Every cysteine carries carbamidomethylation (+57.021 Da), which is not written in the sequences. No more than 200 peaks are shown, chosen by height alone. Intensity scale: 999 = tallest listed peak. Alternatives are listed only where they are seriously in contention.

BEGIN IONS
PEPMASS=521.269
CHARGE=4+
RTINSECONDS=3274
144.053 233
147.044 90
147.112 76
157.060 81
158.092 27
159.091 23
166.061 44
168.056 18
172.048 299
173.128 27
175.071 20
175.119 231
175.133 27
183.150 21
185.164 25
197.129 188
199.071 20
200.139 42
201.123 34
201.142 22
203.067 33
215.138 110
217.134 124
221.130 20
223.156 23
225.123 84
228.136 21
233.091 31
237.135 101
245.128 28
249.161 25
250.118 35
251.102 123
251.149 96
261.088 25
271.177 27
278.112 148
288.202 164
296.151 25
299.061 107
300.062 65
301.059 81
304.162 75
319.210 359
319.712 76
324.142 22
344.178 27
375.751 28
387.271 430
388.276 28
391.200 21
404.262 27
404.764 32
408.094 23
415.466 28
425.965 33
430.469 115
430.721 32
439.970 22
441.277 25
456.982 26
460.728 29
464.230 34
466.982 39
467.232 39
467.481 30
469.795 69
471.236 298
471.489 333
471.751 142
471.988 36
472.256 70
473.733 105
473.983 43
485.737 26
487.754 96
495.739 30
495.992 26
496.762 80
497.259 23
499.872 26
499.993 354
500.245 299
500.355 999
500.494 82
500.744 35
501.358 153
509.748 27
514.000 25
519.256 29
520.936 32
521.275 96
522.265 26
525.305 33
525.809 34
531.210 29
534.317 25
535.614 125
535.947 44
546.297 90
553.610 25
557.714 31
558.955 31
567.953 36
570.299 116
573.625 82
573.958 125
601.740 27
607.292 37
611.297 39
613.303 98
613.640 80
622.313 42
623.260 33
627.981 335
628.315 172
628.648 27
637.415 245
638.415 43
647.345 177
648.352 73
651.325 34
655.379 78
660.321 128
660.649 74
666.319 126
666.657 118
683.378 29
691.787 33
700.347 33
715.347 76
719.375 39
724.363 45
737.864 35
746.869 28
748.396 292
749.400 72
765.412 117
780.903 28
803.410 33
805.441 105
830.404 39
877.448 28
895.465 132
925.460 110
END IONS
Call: ELESLKENFPFTTK(+114.04)ER
Match probability: 99%
Runners-up: nothing close
Monoisotopic mass: 2081.0429 Da
Backbone bonds with an ion: 8 of 15
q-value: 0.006
From protein: Centriolin (Cntrl, A2AL36)
Location: 2201-2216
Taxon: Mus musculus
Residues the ladder does not order: E1-N8
Peak assignments:
- 175.119: y(1)
- 304.162: y(2)
- 546.297: y(3)
- 647.345: y(4)
- 748.396: y(5)
- 895.465: y(6)
- 496.762: y(7)^2+
- 570.299: y(8)^2+
- 158.092: y(1)-NH3
- 877.448: y(6)-H2O
- 487.754: y(7)-H2O^2+
- 225.123: b(2)-H2O
- 925.460: b(8)-H2O
- 215.138: a(2)
- 344.178: a(3)
- 497.259: y(7)^2+ isotope
- 648.352: y(4) isotope
- 749.400: y(5) isotope

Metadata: Biological source: Mus musculus. The sample: material: macrophages; treatment: interleukin-4; extract: K-ε-GG ubiquitin remnant peptide enrichment. Protein digestion was performed with trypsin. Fragmentation: HCD; instrument: Q Exactive.